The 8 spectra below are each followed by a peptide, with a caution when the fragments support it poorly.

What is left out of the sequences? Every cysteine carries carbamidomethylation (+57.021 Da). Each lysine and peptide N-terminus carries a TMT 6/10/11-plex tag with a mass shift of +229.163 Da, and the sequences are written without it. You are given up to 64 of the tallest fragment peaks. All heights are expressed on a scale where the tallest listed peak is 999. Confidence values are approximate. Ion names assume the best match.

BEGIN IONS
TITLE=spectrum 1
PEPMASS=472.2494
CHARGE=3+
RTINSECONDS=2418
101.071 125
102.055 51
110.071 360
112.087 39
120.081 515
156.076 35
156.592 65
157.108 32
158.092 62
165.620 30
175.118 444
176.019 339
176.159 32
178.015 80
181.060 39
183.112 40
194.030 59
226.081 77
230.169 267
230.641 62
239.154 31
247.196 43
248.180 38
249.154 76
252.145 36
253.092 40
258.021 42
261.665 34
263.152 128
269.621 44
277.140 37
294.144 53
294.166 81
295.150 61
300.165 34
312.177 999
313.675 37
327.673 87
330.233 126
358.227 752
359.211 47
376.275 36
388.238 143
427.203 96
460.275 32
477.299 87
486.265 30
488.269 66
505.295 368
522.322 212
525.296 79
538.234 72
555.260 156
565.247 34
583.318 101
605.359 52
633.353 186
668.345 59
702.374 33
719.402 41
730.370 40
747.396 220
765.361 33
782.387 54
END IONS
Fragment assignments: -
Call: no confident match

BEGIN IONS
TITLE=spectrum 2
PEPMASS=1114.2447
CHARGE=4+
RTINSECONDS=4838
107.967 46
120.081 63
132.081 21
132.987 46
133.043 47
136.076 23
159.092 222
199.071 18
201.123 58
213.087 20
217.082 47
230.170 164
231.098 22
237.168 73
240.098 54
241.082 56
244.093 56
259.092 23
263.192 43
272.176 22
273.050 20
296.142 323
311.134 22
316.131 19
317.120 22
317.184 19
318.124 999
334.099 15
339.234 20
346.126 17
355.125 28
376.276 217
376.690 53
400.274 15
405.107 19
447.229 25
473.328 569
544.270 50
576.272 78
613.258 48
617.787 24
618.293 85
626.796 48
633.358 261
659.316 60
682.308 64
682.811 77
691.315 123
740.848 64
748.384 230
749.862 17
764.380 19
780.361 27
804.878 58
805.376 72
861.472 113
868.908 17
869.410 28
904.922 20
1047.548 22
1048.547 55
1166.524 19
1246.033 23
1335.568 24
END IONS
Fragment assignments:
m/z 376.276: y1 +K
m/z 473.328: y2 +P
m/z 237.168: y2++
m/z 633.358: y3 +C
m/z 317.184: y3++
m/z 748.384: y4 +D
m/z 861.472: y5 +L
m/z 1047.548: y6 +W
m/z 780.361: b4
m/z 447.229: b5++ +L
m/z 576.272: b7++ +EE
m/z 626.796: b8++ +T
m/z 691.315: b9++ +E
m/z 740.848: b10++ +V
m/z 804.878: b11++ +Q
m/z 868.908: b12++ +Q
m/z 617.787: b8-H2O++
m/z 682.308: b9-H2O++
m/z 339.234: a1
m/z 199.071: internal-SE-H2O
m/z 213.087: internal-ET-H2O
m/z 217.082: internal-SE
m/z 231.098: internal-ET
m/z 241.082: internal-EE-H2O
m/z 244.093: internal-QD
m/z 259.092: internal-EE
m/z 316.131: internal-EW
m/z 346.126: internal-SEE
m/z 405.107: internal-CED
m/z 120.081: imm(F)
m/z 133.043: imm(C(cam))
m/z 159.092: imm(W)
m/z 230.170: intact tag
m/z 618.293: b8-H2O++ M+1
m/z 682.811: b9-H2O++ M+1
m/z 805.376: b11++ M+1
m/z 869.410: b12++ M+1
m/z 1048.547: y6 M+1
Call: HM[+15.9949]EHLEETEVQQACEDFEQDQEASEEWLDCPK as its M+3 isotope
Posterior probability: 0.75

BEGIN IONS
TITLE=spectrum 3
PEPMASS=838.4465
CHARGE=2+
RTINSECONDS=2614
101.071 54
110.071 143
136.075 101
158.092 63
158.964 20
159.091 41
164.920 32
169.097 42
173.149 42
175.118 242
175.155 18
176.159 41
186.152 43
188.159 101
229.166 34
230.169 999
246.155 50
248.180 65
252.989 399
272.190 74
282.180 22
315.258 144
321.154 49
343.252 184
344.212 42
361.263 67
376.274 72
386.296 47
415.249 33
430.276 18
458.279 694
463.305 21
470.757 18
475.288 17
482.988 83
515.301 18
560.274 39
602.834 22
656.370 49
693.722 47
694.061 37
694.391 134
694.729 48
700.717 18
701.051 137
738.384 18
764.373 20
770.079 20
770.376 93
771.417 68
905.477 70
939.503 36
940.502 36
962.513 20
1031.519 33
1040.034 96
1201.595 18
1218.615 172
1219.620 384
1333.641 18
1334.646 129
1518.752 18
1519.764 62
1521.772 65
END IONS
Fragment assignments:
m/z 175.118: y1 +R
m/z 905.477: y8
m/z 1218.615: y11 +GQQ
m/z 1333.641: y12 +N[+0.9840]
m/z 343.252: b1 +L
m/z 458.279: b2 +N[+0.9840]
m/z 515.301: b3 +G
m/z 771.417: b5 +QQ
m/z 939.503: b7 +PA
m/z 158.092: y1-NH3
m/z 321.154: y2-NH3
m/z 1201.595: y11-NH3
m/z 315.258: a1
m/z 282.180: internal-PAL
m/z 101.071: imm(Q)
m/z 136.075: imm(Y)
m/z 230.169: intact tag
m/z 940.502: b7 M+1
Call: LN[+0.9840]GQQPALASQYR
Posterior probability: 0.99
Formula: C70[13C]4H119N20[15N]O23; Mass error: -6.4 ppm; Intensity explained: 49%

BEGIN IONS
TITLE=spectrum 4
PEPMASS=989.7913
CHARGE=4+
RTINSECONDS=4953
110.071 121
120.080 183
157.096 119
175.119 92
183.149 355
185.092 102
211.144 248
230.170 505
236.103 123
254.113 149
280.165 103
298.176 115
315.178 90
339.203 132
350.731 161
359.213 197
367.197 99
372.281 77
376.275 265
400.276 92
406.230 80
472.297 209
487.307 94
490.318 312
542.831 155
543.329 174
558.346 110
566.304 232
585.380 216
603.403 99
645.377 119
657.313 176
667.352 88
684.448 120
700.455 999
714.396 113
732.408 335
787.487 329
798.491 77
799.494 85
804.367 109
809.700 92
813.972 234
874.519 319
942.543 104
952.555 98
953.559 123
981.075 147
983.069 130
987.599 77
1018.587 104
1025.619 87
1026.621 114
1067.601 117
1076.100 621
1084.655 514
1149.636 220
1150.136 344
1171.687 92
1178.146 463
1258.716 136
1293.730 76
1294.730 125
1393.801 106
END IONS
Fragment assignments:
m/z 376.275: y1 +K
m/z 490.318: y2 +N
m/z 603.403: y3 +L
m/z 700.455: y4 +P
m/z 350.731: y4++
m/z 787.487: y5 +S
m/z 874.519: y6 +S
m/z 987.599: y7 +L
m/z 1084.655: y8 +P
m/z 542.831: y8++
m/z 1171.687: y9 +S
m/z 1258.716: y10 +S
m/z 400.276: b2 +GI
m/z 487.307: b3 +S
m/z 558.346: b4 +A
m/z 645.377: b5 +S
m/z 732.408: b6 +S
m/z 942.543: b8 +PL
m/z 813.972: b14++
m/z 983.069: b18++
m/z 1018.587: b19++ +A
m/z 1076.100: b20++ +D
m/z 1149.636: b21++ +F
m/z 1178.146: b22++ +G
m/z 714.396: b6-H2O
m/z 372.281: a2
m/z 157.096: internal-SP-CO
m/z 183.149: internal-PL-CO
m/z 185.092: internal-SP
m/z 211.144: internal-PL
m/z 280.165: internal-SPL-H2O
m/z 298.176: internal-SPL
m/z 339.203: internal-PLQ
m/z 120.080: imm(F)
m/z 230.170: intact tag
m/z 543.329: y8++ M+1
m/z 1150.136: b21++ M+1
Call: GISASSPLQTSIVRPAGLADFGPSSASSPLSSPLNK as its M+1 isotope
Posterior probability: 0.99
Formula: C168[13C]8H290N44[15N]2O56; Intensity explained: 72%

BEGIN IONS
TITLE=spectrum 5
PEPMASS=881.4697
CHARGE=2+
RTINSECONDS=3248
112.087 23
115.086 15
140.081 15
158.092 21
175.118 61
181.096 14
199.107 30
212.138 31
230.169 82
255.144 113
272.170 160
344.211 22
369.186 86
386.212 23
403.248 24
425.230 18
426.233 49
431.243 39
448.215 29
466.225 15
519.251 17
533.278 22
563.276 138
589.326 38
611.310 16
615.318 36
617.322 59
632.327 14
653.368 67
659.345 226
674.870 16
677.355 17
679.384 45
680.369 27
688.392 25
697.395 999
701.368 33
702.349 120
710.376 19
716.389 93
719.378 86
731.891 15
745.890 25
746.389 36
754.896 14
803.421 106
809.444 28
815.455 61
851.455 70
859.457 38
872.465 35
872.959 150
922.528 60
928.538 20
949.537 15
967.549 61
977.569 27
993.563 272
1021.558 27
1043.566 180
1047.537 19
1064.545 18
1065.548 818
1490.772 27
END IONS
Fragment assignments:
m/z 175.118: y1 +R
m/z 272.170: y2 +P
m/z 386.212: y3 +N
m/z 697.395: y6 +PTI
m/z 344.211: b2 +GG
m/z 431.243: b3 +S
m/z 617.322: b4 +W
m/z 716.389: b5 +V
m/z 815.455: b6 +V
m/z 928.538: b7 +I
m/z 1065.548: b8 +D[+21.9819]
m/z 1490.772: b12
m/z 158.092: y1-NH3
m/z 255.144: y2-NH3
m/z 369.186: y3-NH3
m/z 679.384: y6-H2O
m/z 680.369: y6-NH3
m/z 1047.537: b8-H2O
m/z 403.248: a3
m/z 589.326: a4
m/z 688.392: a5
m/z 872.465: prec-H2O++
m/z 872.959: prec-NH3++
m/z 181.096: internal-PT-H2O
m/z 199.107: internal-PT
m/z 426.233: internal-PTIN
m/z 112.087: imm(R-NH3)
m/z 230.169: intact tag
Call: GGSWVVIDPTINPR and a sodium ion in place of a proton (+21.982 Da), position not fixed by the fragments
Posterior probability: 0.90

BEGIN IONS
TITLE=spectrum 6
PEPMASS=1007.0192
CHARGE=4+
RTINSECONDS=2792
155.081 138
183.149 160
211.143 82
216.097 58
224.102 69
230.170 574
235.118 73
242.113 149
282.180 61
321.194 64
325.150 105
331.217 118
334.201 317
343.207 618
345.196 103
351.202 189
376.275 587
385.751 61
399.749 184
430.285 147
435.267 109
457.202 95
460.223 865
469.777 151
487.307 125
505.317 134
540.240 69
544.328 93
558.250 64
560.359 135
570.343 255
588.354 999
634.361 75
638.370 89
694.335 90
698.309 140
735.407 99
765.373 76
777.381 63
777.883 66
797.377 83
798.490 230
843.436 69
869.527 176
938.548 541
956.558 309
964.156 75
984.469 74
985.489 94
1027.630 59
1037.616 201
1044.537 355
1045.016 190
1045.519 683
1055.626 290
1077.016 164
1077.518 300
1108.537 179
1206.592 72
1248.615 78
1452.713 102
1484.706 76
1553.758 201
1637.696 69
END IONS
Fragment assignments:
m/z 376.275: y1 +K
m/z 505.317: y2 +E
m/z 634.361: y3 +E
m/z 735.407: y4 +T
m/z 1108.537: y7 +PM[+15.9949]E
m/z 1077.016: y15++
m/z 331.217: b1 +T
m/z 430.285: b2 +V
m/z 487.307: b3 +G
m/z 588.354: b4 +T
m/z 798.490: b6 +PI
m/z 869.527: b7 +A
m/z 956.558: b8 +S
m/z 1055.626: b9 +V
m/z 1044.537: y7-CH4SO
m/z 1045.016: y15-CH4SO++
m/z 570.343: b4-H2O
m/z 938.548: b8-H2O
m/z 1037.616: b9-H2O
m/z 560.359: a4
m/z 1027.630: a9
m/z 224.102: internal-PGS-H2O
m/z 242.113: internal-PGS
m/z 282.180: internal-PIA
m/z 457.202: internal-PGSTN
m/z 558.250: internal-PGSTNT
m/z 843.436: internal-PGSEKD
m/z 230.170: intact tag
m/z 1045.519: y15-CH4SO++ M+1
m/z 1077.518: y15++ M+1
Call: TVGTPIASVPGSTNTGTVPGSEKDSDPM[+15.9949]ETEEK as its M+3 isotope
Posterior probability: 0.75
Next best: TVGTPIASVPGSTN[+0.9840]TGTVPGSEKDSDPM[+15.9949]ETEEK as its M+2 isotope (confidence 0.15)

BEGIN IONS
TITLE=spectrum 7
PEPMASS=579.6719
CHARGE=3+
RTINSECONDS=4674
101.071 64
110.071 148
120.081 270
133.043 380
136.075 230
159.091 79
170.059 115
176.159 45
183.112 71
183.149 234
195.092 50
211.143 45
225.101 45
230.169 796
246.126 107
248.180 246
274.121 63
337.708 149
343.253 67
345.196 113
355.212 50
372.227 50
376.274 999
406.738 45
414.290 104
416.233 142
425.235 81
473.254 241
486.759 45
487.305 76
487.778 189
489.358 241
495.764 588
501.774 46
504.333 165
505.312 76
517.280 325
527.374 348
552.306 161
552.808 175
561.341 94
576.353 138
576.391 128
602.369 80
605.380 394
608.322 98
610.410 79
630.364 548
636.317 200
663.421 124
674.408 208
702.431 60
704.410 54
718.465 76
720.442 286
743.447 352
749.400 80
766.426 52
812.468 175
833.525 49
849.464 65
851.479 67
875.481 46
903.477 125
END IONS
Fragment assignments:
m/z 376.274: y1 +K
m/z 489.358: y2 +L
m/z 576.391: y3 +S
m/z 663.421: y4 +S
m/z 720.442: y5 +G
m/z 833.525: y6 +L
m/z 416.233: b2 +AD
m/z 517.280: b3 +T
m/z 630.364: b4 +I
m/z 743.447: b5 +L
m/z 903.477: b6 +C
m/z 702.431: y5-H2O
m/z 602.369: a4
m/z 875.481: a6
m/z 133.043: imm(C(cam))
m/z 230.169: intact tag
Call: ADTILCLGSSLK as its M+1 isotope
Posterior probability: 0.99
Formula: C70[13C]8H136N16[15N]2O23S; Intensity explained: 42%

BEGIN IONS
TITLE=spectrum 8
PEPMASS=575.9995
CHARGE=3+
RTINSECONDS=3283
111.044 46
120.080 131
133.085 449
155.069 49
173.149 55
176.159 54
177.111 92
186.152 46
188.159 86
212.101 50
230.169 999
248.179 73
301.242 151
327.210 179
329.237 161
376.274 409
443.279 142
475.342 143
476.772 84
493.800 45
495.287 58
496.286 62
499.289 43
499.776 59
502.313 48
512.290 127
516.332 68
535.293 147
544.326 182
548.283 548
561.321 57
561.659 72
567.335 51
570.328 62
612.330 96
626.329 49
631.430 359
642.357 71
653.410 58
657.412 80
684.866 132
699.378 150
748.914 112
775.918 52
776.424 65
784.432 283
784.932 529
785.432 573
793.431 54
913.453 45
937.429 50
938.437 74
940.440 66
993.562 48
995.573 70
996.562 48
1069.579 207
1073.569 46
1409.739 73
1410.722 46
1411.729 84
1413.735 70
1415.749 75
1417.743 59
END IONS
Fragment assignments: -
Call: no reliable match

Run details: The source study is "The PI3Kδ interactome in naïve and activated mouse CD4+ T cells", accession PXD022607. Species of origin: Mus musculus. Sample details: material: CD4+ T cell blasts; extract: streptavidin affinity purification; mixed: p110δ-AviTag vs control pull-down, unstimulated vs TCR-stimulated. Peptides were produced with trypsin as the protease. The mass spectrometer used was Q Exactive Plus, with HCD as the fragmentation method.